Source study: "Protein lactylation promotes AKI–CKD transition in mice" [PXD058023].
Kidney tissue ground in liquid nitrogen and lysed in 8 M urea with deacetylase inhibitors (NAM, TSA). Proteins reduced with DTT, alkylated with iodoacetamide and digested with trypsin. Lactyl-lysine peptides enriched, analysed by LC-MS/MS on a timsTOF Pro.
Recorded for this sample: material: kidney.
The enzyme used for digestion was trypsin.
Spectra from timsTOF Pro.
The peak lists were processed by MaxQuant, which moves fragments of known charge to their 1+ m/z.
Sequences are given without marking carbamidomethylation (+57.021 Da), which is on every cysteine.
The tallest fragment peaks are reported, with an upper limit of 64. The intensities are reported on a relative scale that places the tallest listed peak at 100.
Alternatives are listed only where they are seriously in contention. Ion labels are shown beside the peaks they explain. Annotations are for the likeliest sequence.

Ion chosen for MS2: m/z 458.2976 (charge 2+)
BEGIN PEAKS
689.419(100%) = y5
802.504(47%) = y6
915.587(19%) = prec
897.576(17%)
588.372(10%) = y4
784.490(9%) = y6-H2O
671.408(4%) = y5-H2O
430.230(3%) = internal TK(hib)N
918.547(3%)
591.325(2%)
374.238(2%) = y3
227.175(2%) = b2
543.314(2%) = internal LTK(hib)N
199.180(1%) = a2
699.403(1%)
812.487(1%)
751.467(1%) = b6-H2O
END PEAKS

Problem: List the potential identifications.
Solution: ILTK(hib)NLK (confidence 90%)

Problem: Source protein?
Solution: Alkaline phosphatase, tissue-nonspecific isozyme (Alpl, P09242), residues 319 to 325.

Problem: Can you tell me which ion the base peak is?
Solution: That's y5 at m/z 689.419, in other words the last 5 residues (TKNLK), charge 1+.